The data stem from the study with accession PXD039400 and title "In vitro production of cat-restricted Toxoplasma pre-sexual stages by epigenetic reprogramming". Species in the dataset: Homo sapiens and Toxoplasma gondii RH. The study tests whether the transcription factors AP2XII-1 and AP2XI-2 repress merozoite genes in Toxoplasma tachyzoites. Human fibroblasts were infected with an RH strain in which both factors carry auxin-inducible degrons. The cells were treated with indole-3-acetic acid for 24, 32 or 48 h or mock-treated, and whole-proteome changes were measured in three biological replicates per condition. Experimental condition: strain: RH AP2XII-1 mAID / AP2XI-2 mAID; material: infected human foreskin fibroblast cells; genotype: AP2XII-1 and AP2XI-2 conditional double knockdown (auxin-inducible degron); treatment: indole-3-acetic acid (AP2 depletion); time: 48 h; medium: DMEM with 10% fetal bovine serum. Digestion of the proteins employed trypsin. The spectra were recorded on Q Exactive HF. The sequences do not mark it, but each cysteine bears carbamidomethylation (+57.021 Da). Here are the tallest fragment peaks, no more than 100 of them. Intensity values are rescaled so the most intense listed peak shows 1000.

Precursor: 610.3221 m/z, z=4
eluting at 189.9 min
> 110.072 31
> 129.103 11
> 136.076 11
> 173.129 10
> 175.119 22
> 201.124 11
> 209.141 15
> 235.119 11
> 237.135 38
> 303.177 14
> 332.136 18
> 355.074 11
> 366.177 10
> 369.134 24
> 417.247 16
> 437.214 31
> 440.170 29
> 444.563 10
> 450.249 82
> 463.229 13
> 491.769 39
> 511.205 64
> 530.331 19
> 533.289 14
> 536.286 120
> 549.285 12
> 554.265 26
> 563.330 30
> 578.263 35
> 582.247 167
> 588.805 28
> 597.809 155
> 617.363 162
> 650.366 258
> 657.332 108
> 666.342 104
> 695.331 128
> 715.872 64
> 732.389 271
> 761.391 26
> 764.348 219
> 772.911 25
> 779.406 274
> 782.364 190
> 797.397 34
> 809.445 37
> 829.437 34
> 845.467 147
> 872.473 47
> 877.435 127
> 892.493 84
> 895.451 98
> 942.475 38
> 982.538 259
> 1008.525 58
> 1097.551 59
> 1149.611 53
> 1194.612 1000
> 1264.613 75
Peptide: CAHAAALSLIVHPDHLDSLIER
Certainty: high
Molecular formula: C106H172N32O32S
Precursor mass error: +2.3 ppm
Cleavages seen: 18 of 21
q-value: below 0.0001
Precursor neutral mass: 2437.259 Da
Stretches of unproven order: C1-H3, I20-E21
Assignments:
- 110.072: imm. H
- 173.129: internal-LS-CO
- 175.119: y1
- 201.124: internal-LS
- 235.119: internal-HP
- 366.177: internal-DHL
- 369.134: b3
- 417.247: y3
- 440.170: b4
- 444.563: y11+++
- 463.229: internal-PDHL
- 491.769: y8++
- 511.205: b5
- 530.331: y4
- 549.285: y9++
- 582.247: b6
- 588.805: y10-H2O++
- 597.809: y10++
- 617.363: y5
- 657.332: y11-H2O++
- 666.342: y11++
- 695.331: b7
- 715.872: y12++
- 732.389: y6
- 764.348: b8-H2O
- 782.364: b8
- 797.397: b15++
- 845.467: y7
- 872.473: y15++
- 877.435: b9-H2O
- 895.451: b9
- 982.538: y8
- 1008.525: b10
- 1097.551: y9
- 1194.612: y10
Probable second peptide in the scan: HVAEVLEYTKDEQLESLFQR (4+), giving b2 237.135, y2 303.177, b4 437.214, y3 450.249, b5 536.286, y4 563.330, y5 650.366, y6 779.406, y7 892.493, y10 1264.613